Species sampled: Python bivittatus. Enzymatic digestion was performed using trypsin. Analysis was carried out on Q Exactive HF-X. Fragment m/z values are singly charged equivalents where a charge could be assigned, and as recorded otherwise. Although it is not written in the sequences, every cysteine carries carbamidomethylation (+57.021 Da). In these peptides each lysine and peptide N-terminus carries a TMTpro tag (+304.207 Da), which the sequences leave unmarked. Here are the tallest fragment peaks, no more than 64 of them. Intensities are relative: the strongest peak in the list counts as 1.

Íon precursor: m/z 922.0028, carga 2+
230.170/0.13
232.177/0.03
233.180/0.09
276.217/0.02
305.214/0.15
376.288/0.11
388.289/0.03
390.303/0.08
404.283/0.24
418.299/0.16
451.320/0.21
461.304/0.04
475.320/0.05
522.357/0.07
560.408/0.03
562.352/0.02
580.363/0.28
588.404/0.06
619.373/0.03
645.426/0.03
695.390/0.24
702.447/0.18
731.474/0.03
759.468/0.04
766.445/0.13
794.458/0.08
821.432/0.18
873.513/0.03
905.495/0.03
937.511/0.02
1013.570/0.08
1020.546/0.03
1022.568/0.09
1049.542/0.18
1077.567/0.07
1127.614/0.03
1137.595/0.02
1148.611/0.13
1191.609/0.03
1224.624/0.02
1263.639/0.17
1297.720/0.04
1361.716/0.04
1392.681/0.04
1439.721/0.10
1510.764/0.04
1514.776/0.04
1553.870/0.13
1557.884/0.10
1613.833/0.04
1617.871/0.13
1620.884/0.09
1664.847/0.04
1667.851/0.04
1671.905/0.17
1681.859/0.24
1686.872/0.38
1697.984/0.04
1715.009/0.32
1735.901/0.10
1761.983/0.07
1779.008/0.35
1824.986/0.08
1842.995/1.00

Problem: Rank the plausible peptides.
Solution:
1) VGGTSDVEVN(deam)EK (very high, 99%)

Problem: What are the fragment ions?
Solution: 1842.995 -> precursor | 580.363 -> y2 | 695.390 -> y3 | 404.283 -> b1 | 451.320 -> y1 | 1049.542 -> b8 | 821.432 -> b6 | 1263.639 -> b10 | 305.214 -> tag ion | 1148.611 -> b9 | 376.288 -> a1 | 1439.721 -> y11 | 1022.568 -> y6 | 794.458 -> y4 | 1392.681 -> b11 | 461.304 -> b2 | 905.495 -> y5-H2O | 619.373 -> b4 | 1137.595 -> y7 | 1224.624 -> y8 | 562.352 -> y2-H2O

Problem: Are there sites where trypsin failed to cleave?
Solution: The peptide contains none.

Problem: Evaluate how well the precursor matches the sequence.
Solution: The theoretical m/z is 922.0007, which gives an error of +2.3 ppm.